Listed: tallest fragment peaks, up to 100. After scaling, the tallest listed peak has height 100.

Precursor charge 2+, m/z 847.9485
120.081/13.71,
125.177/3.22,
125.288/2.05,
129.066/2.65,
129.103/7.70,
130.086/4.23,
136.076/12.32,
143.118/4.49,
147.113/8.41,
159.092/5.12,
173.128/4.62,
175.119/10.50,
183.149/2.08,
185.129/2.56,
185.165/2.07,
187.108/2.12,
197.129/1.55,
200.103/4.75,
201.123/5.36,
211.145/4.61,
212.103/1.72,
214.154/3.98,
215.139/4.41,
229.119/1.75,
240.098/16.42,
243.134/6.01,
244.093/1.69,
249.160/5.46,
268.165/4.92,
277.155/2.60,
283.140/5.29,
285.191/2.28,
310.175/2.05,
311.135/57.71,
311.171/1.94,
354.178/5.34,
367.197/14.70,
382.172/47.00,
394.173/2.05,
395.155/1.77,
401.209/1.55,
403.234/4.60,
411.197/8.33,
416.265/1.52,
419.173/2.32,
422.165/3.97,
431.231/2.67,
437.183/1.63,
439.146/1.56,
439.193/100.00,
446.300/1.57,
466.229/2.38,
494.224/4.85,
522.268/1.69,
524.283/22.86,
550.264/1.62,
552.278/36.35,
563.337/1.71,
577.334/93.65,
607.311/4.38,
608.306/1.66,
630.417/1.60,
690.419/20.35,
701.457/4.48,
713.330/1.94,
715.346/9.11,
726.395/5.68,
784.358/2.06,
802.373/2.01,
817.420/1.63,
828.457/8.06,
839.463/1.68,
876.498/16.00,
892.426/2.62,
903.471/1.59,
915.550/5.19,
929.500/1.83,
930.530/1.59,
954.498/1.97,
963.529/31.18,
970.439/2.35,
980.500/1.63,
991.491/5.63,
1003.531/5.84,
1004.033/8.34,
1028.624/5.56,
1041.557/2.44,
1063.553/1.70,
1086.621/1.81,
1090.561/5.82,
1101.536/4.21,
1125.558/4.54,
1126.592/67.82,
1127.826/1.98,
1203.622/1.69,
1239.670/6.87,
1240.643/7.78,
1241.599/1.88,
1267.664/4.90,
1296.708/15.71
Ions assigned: internal AG at 129.066, y1-H2O at 129.103, y1-NH3 at 130.086, immonium Y at 136.076, y1 at 147.113, immonium W at 159.092, internal LP-CO at 183.149, internal QA at 200.103, internal LP at 211.145, b2-NH3 at 240.098, internal IY-CO at 249.160, internal PLG at 268.165, internal IY at 277.155, y2 at 310.175, b3-NH3 at 311.135, y3 at 367.197, b4-NH3 at 382.172, internal YSW-H2O at 419.173, internal PLGY at 431.231, internal YSW at 437.183, b5-NH3 at 439.193, internal IYSW at 550.264, b6-NH3 at 552.278, y5 at 577.334, y6 at 690.419, b7-NH3 at 715.346, b8-NH3 at 802.373, y7 at 876.498, y8 at 963.529, b10-NH3 at 1101.536, y9 at 1126.592, y10 at 1239.670, y11 at 1296.708
First choice: QQAAGIYSWLPLGYK
Chance of being right: 99%
PTMs: none; Molecular formula: C81H119N19O21; Calculated mass: 1693.8828 Da; Precursor mass error: -0.2 ppm; Matched intensity: 70%; Backbone bonds with an ion: 10 of 14; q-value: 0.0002; From protein: Proline--tRNA ligase (proS, A1B1L0); Position in protein: 34-48

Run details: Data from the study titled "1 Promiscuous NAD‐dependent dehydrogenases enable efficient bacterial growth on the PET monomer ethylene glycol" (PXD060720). The sample originates from Paracoccus denitrificans SD1. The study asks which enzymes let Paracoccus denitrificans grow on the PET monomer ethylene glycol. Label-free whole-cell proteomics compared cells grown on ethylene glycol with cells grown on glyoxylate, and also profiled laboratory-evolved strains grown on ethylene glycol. Digestion enzyme: trypsin. Setup: Orbitrap Exploris 480, HCD.